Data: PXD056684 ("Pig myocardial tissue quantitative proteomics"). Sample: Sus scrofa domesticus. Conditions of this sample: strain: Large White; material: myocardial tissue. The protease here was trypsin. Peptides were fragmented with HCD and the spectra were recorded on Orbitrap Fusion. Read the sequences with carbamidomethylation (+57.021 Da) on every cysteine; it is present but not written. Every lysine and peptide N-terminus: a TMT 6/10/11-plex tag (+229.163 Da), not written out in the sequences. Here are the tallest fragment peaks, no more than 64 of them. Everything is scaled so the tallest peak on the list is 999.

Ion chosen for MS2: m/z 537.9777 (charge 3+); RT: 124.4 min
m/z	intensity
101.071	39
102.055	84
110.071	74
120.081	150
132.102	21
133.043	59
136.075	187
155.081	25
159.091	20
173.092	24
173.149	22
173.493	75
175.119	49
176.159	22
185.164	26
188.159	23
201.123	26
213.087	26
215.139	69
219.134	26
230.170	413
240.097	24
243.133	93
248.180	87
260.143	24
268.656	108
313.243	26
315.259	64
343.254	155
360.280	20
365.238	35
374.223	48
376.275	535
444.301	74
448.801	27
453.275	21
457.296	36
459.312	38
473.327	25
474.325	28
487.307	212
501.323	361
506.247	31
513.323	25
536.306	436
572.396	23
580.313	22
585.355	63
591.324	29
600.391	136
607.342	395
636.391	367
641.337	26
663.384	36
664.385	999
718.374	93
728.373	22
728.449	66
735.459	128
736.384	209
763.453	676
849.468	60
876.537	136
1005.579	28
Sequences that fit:
* LTGYVLEACK (confidence 99%)
Mods: only the fixed ones
Chemical formula: C67[13C]8H124N14[15N]2O20S
Theoretical neutral mass: 1610.9108 Da
Share of listed intensity explained: 77%
Cleavages seen: 9 of 9
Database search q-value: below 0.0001
Annotated peaks: 376.275 y1 +K, 536.306 y2 +C, 268.656 y2 2+, 607.342 y3 +A, 736.384 y4 +E, 849.468 y5 +L, 343.254 b1 +L, 444.301 b2 +T, 501.323 b3 +G, 664.385 b4 +Y, 763.453 b5 +V, 876.537 b6 +L, 1005.579 b7 +E, 260.143 y2-NH3 2+, 718.374 y4-H2O, 315.259 a1, 473.327 a3, 636.391 a4, 735.459 a5, 215.139 internal LE-CO, 243.133 internal LE, 102.055 E immonium, 133.043 C(cam) immonium, 136.075 Y immonium, 230.170 cleaved tag